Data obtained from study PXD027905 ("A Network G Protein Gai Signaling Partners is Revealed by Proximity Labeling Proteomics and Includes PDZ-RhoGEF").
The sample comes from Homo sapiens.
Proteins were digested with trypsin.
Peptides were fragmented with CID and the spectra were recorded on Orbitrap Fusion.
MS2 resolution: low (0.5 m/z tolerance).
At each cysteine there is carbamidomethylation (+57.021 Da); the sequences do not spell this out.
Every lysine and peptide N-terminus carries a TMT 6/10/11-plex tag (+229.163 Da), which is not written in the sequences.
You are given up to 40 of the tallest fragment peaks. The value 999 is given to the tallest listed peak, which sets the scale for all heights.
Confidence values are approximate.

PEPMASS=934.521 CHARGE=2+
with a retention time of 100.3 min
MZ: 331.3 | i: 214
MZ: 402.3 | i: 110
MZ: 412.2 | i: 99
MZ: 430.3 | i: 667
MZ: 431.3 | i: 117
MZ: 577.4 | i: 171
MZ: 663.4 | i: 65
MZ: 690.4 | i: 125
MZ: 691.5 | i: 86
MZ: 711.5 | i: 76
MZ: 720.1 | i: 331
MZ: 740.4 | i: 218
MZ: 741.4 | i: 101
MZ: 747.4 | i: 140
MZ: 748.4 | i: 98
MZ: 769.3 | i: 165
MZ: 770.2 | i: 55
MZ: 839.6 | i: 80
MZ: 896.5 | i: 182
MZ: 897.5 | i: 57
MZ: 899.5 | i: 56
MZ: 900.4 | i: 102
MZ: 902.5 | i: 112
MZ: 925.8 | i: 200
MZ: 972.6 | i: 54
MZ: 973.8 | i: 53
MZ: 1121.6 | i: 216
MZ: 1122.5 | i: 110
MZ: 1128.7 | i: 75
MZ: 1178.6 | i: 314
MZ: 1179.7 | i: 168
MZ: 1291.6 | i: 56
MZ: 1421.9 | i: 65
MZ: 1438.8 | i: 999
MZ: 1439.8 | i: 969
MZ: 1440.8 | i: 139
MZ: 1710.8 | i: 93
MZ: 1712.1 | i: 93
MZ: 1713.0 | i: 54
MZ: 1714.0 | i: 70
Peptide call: TVPYGPQGVYSNK, probability 0.99
Molecular formula: C80[13C]8H136N18[15N]2O24 | Theoretical neutral mass: 1867.0245 Da | Explained intensity: 84% | Bonds covered: 8 of 12 | Source protein: Tyrosine-protein phosphatase non-receptor type 14 (PTPN14, Q15678) | Position in protein: 497-509 | Organism: Homo sapiens | Neutral mass: 1867.027 Da | Cleavage: one end was not made by the enzyme | Stretches of unproven order: P3-Y4, P6-Q7, S11-K13
Fragment assignments: 331.3 = b1, 402.3 = a2, 412.2 = b2-H2O, 430.3 = b2, 431.3 = b2 isotope, 577.4 = y3, 690.4 = b4, 720.1 = y11++, 740.4 = y4, 741.4 = y4 isotope, 747.4 = b5, 769.3 = y12++, 839.6 = y5, 896.5 = y6, 897.5 = y6 isotope, 925.8 = precursor-H2O++, 972.6 = b7, 1121.6 = y8, 1122.5 = y8 isotope, 1128.7 = b9, 1178.6 = y9, 1179.7 = y9 isotope, 1291.6 = b10, 1421.9 = y11-NH3, 1438.8 = y11, 1439.8 = y11 isotope